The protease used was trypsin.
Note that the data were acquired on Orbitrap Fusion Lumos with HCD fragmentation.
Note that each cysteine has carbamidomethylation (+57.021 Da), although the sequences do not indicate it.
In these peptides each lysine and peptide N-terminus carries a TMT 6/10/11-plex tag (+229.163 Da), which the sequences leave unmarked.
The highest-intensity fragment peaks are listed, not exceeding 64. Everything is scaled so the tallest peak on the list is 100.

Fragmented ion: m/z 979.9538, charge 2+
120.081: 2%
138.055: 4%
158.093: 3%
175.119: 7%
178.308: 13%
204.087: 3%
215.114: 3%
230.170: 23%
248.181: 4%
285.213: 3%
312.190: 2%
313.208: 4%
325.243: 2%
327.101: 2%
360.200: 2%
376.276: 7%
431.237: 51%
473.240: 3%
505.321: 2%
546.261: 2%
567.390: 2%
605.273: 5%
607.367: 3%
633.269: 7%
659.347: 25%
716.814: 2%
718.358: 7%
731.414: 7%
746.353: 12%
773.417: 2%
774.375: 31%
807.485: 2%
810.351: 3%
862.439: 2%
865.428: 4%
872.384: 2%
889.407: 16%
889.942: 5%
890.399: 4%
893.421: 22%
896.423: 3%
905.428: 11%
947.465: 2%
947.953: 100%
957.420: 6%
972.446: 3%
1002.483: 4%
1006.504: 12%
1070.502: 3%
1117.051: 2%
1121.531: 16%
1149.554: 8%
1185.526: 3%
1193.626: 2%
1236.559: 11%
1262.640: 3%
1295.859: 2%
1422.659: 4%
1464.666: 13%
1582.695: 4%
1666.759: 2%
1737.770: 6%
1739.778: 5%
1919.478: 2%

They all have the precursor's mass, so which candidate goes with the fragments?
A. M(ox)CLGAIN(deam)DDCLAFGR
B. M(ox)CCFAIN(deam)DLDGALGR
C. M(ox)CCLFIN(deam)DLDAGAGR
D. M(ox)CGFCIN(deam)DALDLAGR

The peptide is M(ox)CCLFIN(deam)DLDAGAGR (C).

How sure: confident
Fragment assignments: F immonium at 120.081, y1-NH3+ at 158.093, y1+ at 175.119, y2-NH3+ at 215.114, tag ion at 230.170, y4+ at 360.200, y5+ at 431.237, b2-CH4SO+ at 473.240, y6+ at 546.261, b3-CH4SO+ at 633.269, y7+ at 659.347, b4-CH4SO+ at 746.353, y8+ at 774.375, b4+ at 810.351, y9+ at 889.407, b5-CH4SO+ at 893.421, p-CH4SO++ at 947.953, b5+ at 957.420, y10+ at 1002.483, b6-CH4SO+ at 1006.504, b6+ at 1070.502, b7-CH4SO+ at 1121.531, y11+ at 1149.554, b7+ at 1185.526, b8-CH4SO+ at 1236.559, y12+ at 1262.640, y13+ at 1422.659, b10-CH4SO+ at 1464.666, y14+ at 1582.695